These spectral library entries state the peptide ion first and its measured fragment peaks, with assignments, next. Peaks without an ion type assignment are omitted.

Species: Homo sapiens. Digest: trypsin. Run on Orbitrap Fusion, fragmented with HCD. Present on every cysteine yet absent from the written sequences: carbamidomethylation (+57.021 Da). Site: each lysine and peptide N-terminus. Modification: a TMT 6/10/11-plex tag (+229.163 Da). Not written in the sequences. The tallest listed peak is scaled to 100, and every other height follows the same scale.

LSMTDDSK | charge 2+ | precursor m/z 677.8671
- add_peak(230.170, 100) intact tag
- add_peak(315.258, 23) a1
- add_peak(343.253, 24) b1
- add_peak(376.274, 13) y1
- add_peak(402.290, 4) a2
- add_peak(412.276, 2) b2-H2O
- add_peak(430.285, 18) b2
- add_peak(445.297, 2) y2-H2O
- add_peak(463.307, 47) y2
- add_peak(533.330, 5) a3
- add_peak(543.313, 2) b3-H2O
- add_peak(560.320, 2) y3-H2O
- add_peak(561.323, 9) b3
- add_peak(578.334, 18) y3
- add_peak(634.376, 2) a4
- add_peak(662.373, 5) b4
- add_peak(668.864, 4) parent-H2O^2
- add_peak(669.366, 4) parent-H2O^2 isotope
- add_peak(693.359, 7) y4
- add_peak(777.398, 16) b5
- add_peak(794.408, 12) y5
- add_peak(892.426, 28) b6
- add_peak(925.451, 7) y6
- add_peak(979.458, 5) b7
- add_peak(1012.477, 22) y7
Match confidence: 99%

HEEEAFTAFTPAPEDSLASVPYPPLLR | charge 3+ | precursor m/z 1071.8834
- add_peak(120.080, 46) imm F
- add_peak(141.102, 7) int(PA-CO)
- add_peak(169.097, 8) int(PA)
- add_peak(175.119, 15) y1
- add_peak(199.107, 11) int(TP)
- add_peak(227.102, 14) int(PE)
- add_peak(230.170, 15) intact tag
- add_peak(231.113, 7) int(FT-H2O)
- add_peak(249.123, 7) int(FT)
- add_peak(261.123, 6) int(PY)
- add_peak(270.145, 6) int(TPA)
- add_peak(342.129, 30) int(PED)
- add_peak(367.229, 13) b1
- add_peak(377.681, 15) b4^2
- add_peak(413.202, 36) b5^2
- add_peak(429.159, 14) int(PEDS)
- add_peak(486.734, 9) b6^2
- add_peak(496.271, 12) b2
- add_peak(510.218, 6) int(PAPED)
- add_peak(528.252, 61) b7-H2O^2
- add_peak(537.261, 11) b7^2
- add_peak(563.771, 11) b8-H2O^2
- add_peak(572.774, 5) b8^2
- add_peak(578.366, 24) y5-NH3
- add_peak(595.389, 30) y5
- add_peak(613.280, 6) int(PEDSLA)
- add_peak(625.312, 12) b3
- add_peak(754.356, 26) b4
- add_peak(797.397, 5) a5
- add_peak(825.394, 43) b5
- add_peak(838.486, 5) y7-NH3
- add_peak(855.508, 100) y7
- add_peak(944.466, 8) a6
- add_peak(954.584, 10) y8
- add_peak(972.461, 28) b6
- add_peak(1041.608, 24) y9
- add_peak(1055.506, 14) b7-H2O
- add_peak(1073.507, 23) b7
- add_peak(1112.643, 28) y10
- add_peak(1126.535, 12) b8-H2O
- add_peak(1144.546, 25) b8
- add_peak(1263.617, 7) a9
- add_peak(1291.614, 21) b9
- add_peak(1312.757, 14) y12
- add_peak(1374.651, 14) b10-H2O
- add_peak(1392.662, 13) b10
- add_peak(1560.760, 7) b12
- add_peak(1653.895, 20) y15
- add_peak(1821.983, 18) y17
Match confidence: 99%

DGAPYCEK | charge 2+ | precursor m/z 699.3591
- add_peak(230.169, 100) intact tag
- add_peak(345.197, 28) b1
- add_peak(374.222, 6) a2
- add_peak(376.274, 35) y1
- add_peak(402.217, 30) b2
- add_peak(421.150, 4) int(PYC)
- add_peak(445.259, 31) a3
- add_peak(473.251, 44) b3
- add_peak(505.312, 11) y2
- add_peak(550.193, 4) int(PYCE)
- add_peak(570.307, 5) b4
- add_peak(665.347, 22) y3
- add_peak(733.362, 7) b5
- add_peak(828.414, 9) y4
- add_peak(893.399, 4) b6
- add_peak(925.462, 46) y5
- add_peak(994.444, 5) a7
- add_peak(996.487, 5) y6
- add_peak(1022.451, 5) b7
- add_peak(1053.512, 21) y7
Match confidence: 99%

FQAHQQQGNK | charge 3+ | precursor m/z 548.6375
- add_peak(181.107, 5) int(AH-CO)
- add_peak(209.103, 6) int(AH)
- add_peak(230.169, 96) intact tag
- add_peak(349.243, 6) a1
- add_peak(357.200, 22) b4^2
- add_peak(376.278, 29) y1
- add_peak(377.237, 17) b1
- add_peak(421.229, 45) b5^2
- add_peak(477.304, 8) a2
- add_peak(485.252, 9) b6^2
- add_peak(490.319, 15) y2
- add_peak(505.297, 57) b2
- add_peak(542.962, 14) parent-NH3^3
- add_peak(576.333, 100) b3
- add_peak(658.370, 21) y4-NH3
- add_peak(675.389, 30) y4
- add_peak(685.401, 25) a4
- add_peak(713.389, 46) b4
- add_peak(786.432, 19) y5-NH3
- add_peak(803.457, 23) y5
- add_peak(914.486, 12) y6-NH3
Match confidence: 99%